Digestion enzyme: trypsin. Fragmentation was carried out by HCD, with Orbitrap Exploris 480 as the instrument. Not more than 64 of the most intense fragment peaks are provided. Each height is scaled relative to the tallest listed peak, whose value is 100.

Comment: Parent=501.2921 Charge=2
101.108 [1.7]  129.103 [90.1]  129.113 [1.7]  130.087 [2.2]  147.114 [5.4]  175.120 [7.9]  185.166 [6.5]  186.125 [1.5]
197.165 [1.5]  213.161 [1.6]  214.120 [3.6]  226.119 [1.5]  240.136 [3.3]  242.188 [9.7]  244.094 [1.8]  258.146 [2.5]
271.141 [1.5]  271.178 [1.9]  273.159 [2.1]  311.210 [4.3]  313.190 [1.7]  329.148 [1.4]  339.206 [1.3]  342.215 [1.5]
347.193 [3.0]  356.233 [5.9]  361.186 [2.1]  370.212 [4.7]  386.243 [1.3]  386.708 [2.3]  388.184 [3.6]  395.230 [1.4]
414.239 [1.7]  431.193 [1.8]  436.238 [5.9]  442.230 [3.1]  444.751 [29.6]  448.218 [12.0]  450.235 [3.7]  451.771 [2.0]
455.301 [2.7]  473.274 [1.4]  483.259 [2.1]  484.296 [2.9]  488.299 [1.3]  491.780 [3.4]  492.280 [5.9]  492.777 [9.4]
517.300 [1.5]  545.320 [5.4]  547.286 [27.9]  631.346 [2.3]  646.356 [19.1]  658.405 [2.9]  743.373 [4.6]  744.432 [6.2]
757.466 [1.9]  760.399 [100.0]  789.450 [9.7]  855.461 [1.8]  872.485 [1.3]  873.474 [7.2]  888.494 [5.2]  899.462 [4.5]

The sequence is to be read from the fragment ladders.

In neutral form, the 2+ precursor at m/z 501.2921 has a mass of 1000.570 Da.

From the C-terminus, the y series, with water plus one proton (19.018) as its origin:
y1 175.120: +156.102 = R
y? 361.186: +186.066 = a gap that may be W, or A + D, or E + G (this step gives no order)
y? 448.218: +87.032 = S
y? 547.286: +99.068 = V
y? 646.356: +99.070 = V
y? 760.399: +114.043 = N
y? 888.494: +128.095 = K
Gap from the last y ion to MH+: 113.08 = L/I

Reading the b ions from the N-terminus, with a proton (1.007) as the start:
b2 242.188: +241.181 = a gap that may be K + L/I (this step gives no order)
b3 356.233: +114.045 = N
b4 455.301: +99.068 = V

Reading, N- to C-terminus: LKNVVS[gap 186.066]R (unresolved stretches are given as masses). Any L could be I.

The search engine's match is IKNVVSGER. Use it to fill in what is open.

186.066: GE, 186.064 by calculation
Total: 1000.567 Da calculated, 1000.570 Da from the precursor.

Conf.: firm
Assignments: 175.12: y1+; 361.19: y3+; 448.22: y4+; 547.29: y5+; 646.36: y6+; 760.40: y7+; 888.49: y8+; 444.75: y8++; 242.19: b2+; 356.23: b3+; 455.30: b4+; 414.24: b8++; 431.19: y4-NH3+; 743.37: y7-NH3+; 436.24: y8-NH3++; 339.21: b3-NH3+; 492.78: precursor-NH3++; 186.13: int(NV-CO); 214.12: int(NV); 313.19: int(NVV); 342.22: int(KNV); 101.11: immonium K; 129.11: immonium R